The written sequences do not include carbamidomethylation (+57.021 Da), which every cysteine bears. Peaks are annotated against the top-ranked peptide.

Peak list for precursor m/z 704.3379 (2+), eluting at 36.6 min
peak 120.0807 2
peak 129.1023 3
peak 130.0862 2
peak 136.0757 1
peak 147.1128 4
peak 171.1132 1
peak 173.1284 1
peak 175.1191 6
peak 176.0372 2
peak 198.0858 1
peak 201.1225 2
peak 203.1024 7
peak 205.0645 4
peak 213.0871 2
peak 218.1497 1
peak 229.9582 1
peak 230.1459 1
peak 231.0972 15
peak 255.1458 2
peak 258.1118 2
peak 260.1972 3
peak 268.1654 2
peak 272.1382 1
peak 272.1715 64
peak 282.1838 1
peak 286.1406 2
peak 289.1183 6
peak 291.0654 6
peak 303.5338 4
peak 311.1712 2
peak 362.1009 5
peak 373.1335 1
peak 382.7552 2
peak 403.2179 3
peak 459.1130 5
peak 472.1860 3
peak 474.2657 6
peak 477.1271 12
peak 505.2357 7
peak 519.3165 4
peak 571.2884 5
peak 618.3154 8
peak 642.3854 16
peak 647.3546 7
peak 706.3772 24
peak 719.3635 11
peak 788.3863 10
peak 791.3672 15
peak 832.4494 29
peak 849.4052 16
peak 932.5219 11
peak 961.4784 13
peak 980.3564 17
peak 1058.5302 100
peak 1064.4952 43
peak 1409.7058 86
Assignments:
y1 175.1191
y2 272.1715
y5 647.3546
y7 849.4052
y9 1064.4952
b2 231.0972
y2-NH3 255.1458
b2-H2O 213.0871
a2 203.1024
immonium F 120.0807
Interpretation: TELSQSDIFDPR (confidence 99%)
Chemical formula: C60H94N16O23
Share of listed intensity explained: 27%
Protein: Eukaryotic release factor 1 (CHLRE_13g587050v5, Q8VZZ5)
Precursor neutral mass: 1406.661 Da
Order not fixed by the main ion series: T1-E2, S4-Q5, S6-D7, I8-D10

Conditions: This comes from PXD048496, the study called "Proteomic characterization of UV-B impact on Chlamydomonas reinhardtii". The sample was sourced from Chlamydomonas reinhardtii. The study examines how UV-B exposure changes the proteome of the green alga Chlamydomonas reinhardtii, with attention to photoprotection and light-harvesting complex proteins. Cells were exposed to UV-B or kept under a UV-B-blocking filter, both under dim white light, for 16 h, in three biological replicates each. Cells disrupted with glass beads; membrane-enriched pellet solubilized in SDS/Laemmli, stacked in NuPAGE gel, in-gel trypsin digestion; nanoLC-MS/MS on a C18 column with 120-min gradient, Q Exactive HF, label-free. Recorded for this sample: material: cells, membrane-enriched pellet; treatment: control (UV-B blocked); time: 16 h; medium: High Salt Medium. Protease for the digest: trypsin. Mass spectrometer: Q Exactive HF.